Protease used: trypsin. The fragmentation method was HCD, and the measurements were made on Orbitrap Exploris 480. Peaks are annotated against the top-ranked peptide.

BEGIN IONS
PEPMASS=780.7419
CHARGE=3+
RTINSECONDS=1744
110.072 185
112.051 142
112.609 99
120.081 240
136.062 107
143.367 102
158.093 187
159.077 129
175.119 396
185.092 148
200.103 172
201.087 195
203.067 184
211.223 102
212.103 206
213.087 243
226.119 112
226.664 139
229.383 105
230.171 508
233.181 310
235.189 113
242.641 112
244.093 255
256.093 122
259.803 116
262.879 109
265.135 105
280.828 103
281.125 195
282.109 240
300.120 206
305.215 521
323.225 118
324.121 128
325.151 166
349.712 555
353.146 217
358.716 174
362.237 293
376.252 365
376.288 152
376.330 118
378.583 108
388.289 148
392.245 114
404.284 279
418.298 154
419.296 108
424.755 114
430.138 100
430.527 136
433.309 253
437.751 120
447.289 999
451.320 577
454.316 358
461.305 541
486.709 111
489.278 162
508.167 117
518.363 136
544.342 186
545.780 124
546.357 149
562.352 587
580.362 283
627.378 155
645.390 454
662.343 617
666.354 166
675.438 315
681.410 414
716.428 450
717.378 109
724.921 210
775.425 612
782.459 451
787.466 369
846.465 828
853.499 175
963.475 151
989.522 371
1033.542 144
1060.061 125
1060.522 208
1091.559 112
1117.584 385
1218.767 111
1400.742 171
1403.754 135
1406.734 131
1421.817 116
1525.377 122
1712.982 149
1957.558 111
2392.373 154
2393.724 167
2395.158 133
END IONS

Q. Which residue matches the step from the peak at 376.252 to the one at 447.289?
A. The match is alanine (A): gap 71.037, residue mass 71.037.

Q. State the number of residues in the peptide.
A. 18 residues long.

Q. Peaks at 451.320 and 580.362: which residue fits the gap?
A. gap=129.042; residue=glutamate (E); residue mass=129.043

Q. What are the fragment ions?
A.
282.11  internal-PDS-H2O
300.12  internal-PDS
305.22  whole tag
376.25  b1
419.30  a2
433.31  y1-H2O
447.29  b2
451.32  y1
544.34  b3
562.35  y2-H2O
580.36  y2
627.38  b4-H2O
645.39  b4
681.41  y3
716.43  b5
782.46  y4
787.47  b6
853.50  y5
989.52  b8
1117.58  b9

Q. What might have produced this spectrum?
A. (tmtpro)-AAPTAASDQPDSAATTEK(tmtpro)
How sure: confident, 99%

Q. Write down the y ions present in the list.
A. y1, y2, y3, y4 and y5.

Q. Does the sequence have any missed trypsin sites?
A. No missed sites.

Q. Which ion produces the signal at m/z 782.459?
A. m/z 782.459 is labelled y4, which refers to the last 4 residues (TTEK), charge 1+.

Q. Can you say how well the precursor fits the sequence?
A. That is an error of -2.7 ppm, since the calculated m/z is 780.7440.